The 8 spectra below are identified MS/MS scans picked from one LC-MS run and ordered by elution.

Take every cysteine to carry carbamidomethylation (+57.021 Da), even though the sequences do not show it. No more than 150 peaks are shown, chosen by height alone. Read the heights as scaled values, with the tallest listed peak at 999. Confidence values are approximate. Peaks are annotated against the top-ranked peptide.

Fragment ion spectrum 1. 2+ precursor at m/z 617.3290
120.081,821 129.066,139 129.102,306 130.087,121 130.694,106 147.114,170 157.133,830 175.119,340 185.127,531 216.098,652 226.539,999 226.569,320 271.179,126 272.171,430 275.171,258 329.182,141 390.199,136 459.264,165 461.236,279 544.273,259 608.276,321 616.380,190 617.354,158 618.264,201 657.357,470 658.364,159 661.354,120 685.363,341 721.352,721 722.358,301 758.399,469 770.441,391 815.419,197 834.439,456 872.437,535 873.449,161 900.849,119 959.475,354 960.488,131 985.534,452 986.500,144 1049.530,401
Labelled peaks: 147.114 y1 +K, 275.171 y3 +GA, 390.199 y4 +D, 461.236 y5 +A, 608.276 y6 +M[Oxidation], 721.352 y7 +L, 834.439 y8 +L, 1049.530 y10 +SQ, 185.127 b2 +LA, 959.475 b9, 129.102 y1-H2O, 130.087 y1-NH3, 544.273 y6-CH4SO, 657.357 y7-CH4SO, 770.441 y8-CH4SO, 985.534 y10-CH4SO, 157.133 a2, 329.182 internal-SQL, 658.364 y7-CH4SO M+1, 722.358 y7 M+1
Peptide candidates:
* LASQLLM[Oxidation]ADGAK | 0.85
* IASQLLM[Oxidation]ADGAK | 0.15
I/L variants: identical fragment masses.

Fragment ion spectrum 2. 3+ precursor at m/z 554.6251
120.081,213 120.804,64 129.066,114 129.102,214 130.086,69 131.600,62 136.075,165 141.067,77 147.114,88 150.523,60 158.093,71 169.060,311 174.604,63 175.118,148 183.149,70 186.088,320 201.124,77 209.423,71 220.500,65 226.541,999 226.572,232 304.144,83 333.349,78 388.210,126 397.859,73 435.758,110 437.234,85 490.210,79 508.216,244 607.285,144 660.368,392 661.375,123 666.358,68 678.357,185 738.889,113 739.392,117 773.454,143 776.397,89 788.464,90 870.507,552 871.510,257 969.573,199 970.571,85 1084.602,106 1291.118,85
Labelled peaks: 175.118 y1 +R, 660.368 y6, 773.454 y7 +L, 870.507 y8 +P, 435.758 y8++, 969.573 y9 +V, 1084.602 y10 +D, 738.889 y14++, 186.088 b2 +GQ, 169.060 b2-NH3, 158.093 a2, 508.216 internal-PGTHD, 607.285 internal-PGTHDV, 661.375 y6 M+1, 739.392 y14++ M+1, 871.510 y8 M+1, 970.571 y9 M+1
Peptide candidates:
* GQPGTHDVPLGSDILR | 0.90

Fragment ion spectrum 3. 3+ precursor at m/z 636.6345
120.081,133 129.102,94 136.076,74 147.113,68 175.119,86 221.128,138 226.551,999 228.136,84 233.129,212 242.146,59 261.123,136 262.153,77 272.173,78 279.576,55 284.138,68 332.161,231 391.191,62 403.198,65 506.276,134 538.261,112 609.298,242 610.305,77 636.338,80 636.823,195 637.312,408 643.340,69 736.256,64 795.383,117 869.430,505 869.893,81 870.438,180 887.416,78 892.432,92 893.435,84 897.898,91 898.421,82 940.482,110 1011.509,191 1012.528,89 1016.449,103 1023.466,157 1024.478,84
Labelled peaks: 175.119 y1 +R, 262.153 y2 +S, 391.191 y3 +E, 538.261 y4 +F, 609.298 y5 +A, 795.383 y6 +W, 892.432 y7 +P, 897.898 y15++, 643.340 b6, 887.416 b8 +ED, 1016.449 b9 +E, 261.123 y4-NH3++, 120.081 Imm-F, 610.305 y5 M+1, 893.435 y7 M+1
Peptide candidates:
* LGTQSREDEPWAFESR | 0.99

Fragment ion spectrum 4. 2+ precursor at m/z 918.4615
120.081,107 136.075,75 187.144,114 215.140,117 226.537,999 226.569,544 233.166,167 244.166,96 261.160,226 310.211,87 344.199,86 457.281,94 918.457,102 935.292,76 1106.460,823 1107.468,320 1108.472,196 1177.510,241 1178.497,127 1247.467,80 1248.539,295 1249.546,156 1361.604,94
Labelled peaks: 1106.460 y9, 1177.510 y10 +A, 1248.539 y11 +A, 1361.604 y12 +I, 261.160 b2 +FL, 457.281 b4-H2O, 233.166 a2, 918.457 p++, 187.144 internal-LT-CO, 215.140 internal-LT, 120.081 Imm-F, 136.075 Imm-Y, 1107.468 y9 M+1, 1108.472 y9 M+2, 1249.546 y11 M+1
Peptide candidates:
* FLLTIAAPCGPDNYQR | 0.90

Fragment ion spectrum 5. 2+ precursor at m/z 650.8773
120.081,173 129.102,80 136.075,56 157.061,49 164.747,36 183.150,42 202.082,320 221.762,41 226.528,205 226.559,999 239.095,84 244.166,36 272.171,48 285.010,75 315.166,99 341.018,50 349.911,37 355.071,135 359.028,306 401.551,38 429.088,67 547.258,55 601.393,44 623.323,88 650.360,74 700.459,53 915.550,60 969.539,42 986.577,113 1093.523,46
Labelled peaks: 601.393 y5, 700.459 y6 +V, 915.550 y8 +NT, 202.082 b2 +SN, 315.166 b3 +L, 129.102 y1-H2O
Peptide candidates:
* SNLANTVLELVK | 0.90

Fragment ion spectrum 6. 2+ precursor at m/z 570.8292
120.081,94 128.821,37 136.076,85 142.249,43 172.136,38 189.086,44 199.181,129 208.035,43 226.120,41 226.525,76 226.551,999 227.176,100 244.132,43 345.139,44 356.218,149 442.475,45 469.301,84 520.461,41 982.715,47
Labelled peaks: 244.132 y2 +QP, 227.176 b2 +LI, 356.218 b3 +E, 469.301 b4 +L, 226.120 y2-H2O, 199.181 a2, 345.139 internal-SEQ
Peptide candidates:
* LIELIVSEQP | 0.90

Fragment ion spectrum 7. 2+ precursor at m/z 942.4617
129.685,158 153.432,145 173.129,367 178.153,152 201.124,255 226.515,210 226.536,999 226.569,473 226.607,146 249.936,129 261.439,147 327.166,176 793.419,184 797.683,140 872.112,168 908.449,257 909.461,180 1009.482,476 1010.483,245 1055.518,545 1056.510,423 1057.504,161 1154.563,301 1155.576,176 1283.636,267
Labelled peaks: 793.419 y7, 908.449 y8 +D, 1055.518 y9 +F, 1154.563 y10 +V, 1283.636 y11 +E, 201.124 b2 +SI, 173.129 a2, 1155.576 y10 M+1
Peptide candidates:
* SIASNQEVFDFLESAAR | 0.90

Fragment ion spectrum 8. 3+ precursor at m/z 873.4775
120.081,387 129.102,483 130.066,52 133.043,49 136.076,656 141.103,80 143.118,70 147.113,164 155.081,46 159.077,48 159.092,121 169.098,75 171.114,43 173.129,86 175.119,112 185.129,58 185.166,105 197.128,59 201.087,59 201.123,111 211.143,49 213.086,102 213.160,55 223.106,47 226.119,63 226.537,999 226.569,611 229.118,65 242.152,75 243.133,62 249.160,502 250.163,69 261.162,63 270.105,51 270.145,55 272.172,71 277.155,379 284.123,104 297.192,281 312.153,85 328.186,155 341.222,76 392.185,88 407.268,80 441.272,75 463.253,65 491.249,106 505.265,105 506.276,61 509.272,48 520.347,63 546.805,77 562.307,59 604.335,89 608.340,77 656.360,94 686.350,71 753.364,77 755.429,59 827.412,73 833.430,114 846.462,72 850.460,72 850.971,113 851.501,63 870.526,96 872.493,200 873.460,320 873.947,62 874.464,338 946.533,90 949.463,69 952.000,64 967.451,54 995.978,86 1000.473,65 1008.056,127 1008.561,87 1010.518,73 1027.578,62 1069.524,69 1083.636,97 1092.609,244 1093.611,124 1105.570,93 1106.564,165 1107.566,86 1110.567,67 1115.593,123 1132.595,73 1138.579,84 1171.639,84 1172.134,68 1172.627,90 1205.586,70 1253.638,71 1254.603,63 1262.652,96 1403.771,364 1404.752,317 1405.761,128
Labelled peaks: 147.113 y1 +K, 407.268 y3 +FL, 520.347 y4 +I, 851.501 y7 +SIM, 1092.609 y10 +PSG, 546.805 y10++, 1403.771 y13 +PDV, 850.460 y16++ +PAK, 1008.056 y19++ +ISD, 1171.639 y22++ +LDV, 277.155 b2 +LY, 505.265 b4 +LD, 604.335 b5 +V, 608.340 b11++, 1106.564 b21++, 129.102 y1-H2O, 249.160 a2, 284.123 internal-DPA, 297.192 internal-PAK, 312.153 internal-PDV, 328.186 internal-LDV, 392.185 internal-YLD, 441.272 internal-LDVI, 491.249 internal-YLDV, 509.272 internal-PAKPD, 120.081 Imm-F, 136.076 Imm-Y, 250.163 a2 M+1, 1008.561 y19++ M+1, 1093.611 y10 M+1, 1172.134 y22++ M+1, 1172.627 y22++ M+2
Peptide candidates:
* LYLDVISDPAKPDVPSGSIMIFLK | 0.90

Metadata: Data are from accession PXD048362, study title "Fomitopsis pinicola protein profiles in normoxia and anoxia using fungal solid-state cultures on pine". Species of origin: Fomitopsis pinicola. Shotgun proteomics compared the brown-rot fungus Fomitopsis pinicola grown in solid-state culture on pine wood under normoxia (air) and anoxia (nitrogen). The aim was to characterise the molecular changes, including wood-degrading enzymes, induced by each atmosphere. Digest: trypsin. Source instrument: Orbitrap Exploris 480.